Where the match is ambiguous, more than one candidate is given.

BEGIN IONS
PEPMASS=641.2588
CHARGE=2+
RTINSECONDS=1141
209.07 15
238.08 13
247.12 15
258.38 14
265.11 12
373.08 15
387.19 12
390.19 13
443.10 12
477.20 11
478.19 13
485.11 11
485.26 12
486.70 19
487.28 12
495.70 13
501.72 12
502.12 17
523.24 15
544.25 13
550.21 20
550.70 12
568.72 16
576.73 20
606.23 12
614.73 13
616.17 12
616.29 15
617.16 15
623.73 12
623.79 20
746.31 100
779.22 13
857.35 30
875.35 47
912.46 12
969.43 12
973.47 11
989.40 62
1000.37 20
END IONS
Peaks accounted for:
- 265.11: a2
- 373.08: int. EY[Phospho]
- 485.26: y4-H2O
- 486.70: y7-NH3++
- 502.12: int. EY[Phospho]E
- 576.73: y8++
- 746.31: y5
- 779.22: b5
- 857.35: y6-H2O
- 875.35: y6
- 989.40: y7
Peptide: EYNEY[Phospho]ENIK
Posterior probability: 99%
Chemical formula: C53H77N12O23P; Calculated monoisotopic mass: 1280.4962 Da; Error: +5.3 ppm; Cleavages seen: 5 of 8; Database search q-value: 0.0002; Order taken from the database: E6-K9

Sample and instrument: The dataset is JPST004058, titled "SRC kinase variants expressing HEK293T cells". Organism(s): Homo sapiens. Experimental condition: strain: HEK293T; material: cell lysate; extract: TiO2 phosphopeptide enrichment. Proteolysis was carried out with trypsin.